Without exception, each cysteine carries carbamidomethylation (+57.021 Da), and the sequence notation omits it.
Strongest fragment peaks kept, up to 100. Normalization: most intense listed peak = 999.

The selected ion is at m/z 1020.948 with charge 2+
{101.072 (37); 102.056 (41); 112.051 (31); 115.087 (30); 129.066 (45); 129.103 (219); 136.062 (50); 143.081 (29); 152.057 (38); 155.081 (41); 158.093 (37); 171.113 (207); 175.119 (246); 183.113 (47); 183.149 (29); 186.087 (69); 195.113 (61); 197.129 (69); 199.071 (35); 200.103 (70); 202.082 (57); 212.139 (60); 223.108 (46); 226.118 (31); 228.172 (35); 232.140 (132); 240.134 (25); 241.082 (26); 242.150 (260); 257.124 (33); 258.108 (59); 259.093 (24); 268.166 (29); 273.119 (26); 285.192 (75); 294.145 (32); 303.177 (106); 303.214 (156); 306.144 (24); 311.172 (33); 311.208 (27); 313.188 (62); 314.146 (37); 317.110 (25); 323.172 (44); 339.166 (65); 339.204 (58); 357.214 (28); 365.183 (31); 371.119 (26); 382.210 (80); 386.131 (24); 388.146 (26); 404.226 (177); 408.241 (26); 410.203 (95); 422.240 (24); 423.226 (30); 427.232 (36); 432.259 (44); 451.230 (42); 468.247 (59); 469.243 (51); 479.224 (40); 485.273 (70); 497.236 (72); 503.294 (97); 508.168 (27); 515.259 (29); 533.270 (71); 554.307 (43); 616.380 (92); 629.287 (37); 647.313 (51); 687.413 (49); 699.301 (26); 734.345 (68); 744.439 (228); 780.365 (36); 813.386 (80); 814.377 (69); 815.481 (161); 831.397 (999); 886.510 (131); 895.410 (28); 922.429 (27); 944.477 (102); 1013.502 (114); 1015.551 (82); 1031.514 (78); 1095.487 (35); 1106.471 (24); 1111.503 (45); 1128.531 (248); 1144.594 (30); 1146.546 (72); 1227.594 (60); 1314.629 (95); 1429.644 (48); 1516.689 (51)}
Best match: LGAANSDSVDS[Phospho]LPSNETAGR
Certainty: 90%
Not ruled out: LGAANSDS[Phospho]VDSLPSNETAGR, 10%
The peaks do not settle the modification site.
PTMs: phosphorylation on S11
Elemental formula: C78H130N25O37P
Monoisotopic mass: 2039.8797 Da
Bond coverage: 14 of 19
Observed mass: 2039.881 Da
Fragment ions under the best match: y1 at 175.119; y2 at 232.140; y3 at 303.177; y4 at 404.226; y5 at 533.270; y6 at 647.313; y7 at 734.345; y8 at 831.397; y9 at 944.477; b2 at 171.113; b3 at 242.150; b4 at 313.188; b5 at 427.232; b7 at 629.287; y1-NH3 at 158.093; y5-H2O at 515.259; y8-H2O at 813.386; y8-NH3 at 814.377; y10-H3PO4 at 1013.502; y11-H3PO4 at 1128.531; y12-H3PO4 at 1227.594; y13-H3PO4 at 1314.629; y14-H3PO4 at 1429.644; y15-H3PO4 at 1516.689; b5-NH3 at 410.203; b6-NH3 at 497.236; b8-NH3 at 699.301; a4 at 285.192; int. GA-CO at 101.072; int. AA-CO at 115.087; int. GA at 129.066; int. AA at 143.081; int. AN at 186.087; int. GAA at 200.103; int. NS at 202.082; int. AAN at 257.124; int. ANS at 273.119; int. GAAN at 314.146; int. NSD at 317.110; int. ANSD at 388.146; immonium E at 102.056

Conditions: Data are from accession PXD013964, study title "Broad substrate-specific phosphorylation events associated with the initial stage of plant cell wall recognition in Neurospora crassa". This one is from Neurospora crassa. Conditions of this sample: strain: FGSC 2489; genotype: wild type; medium: Vogel's salts, pre-grown on 2% sucrose; treatment: D-glucose; dose: 2 mM; time: 2 minute; extract: IMAC phosphopeptide enrichment. Instrument = Q Exactive.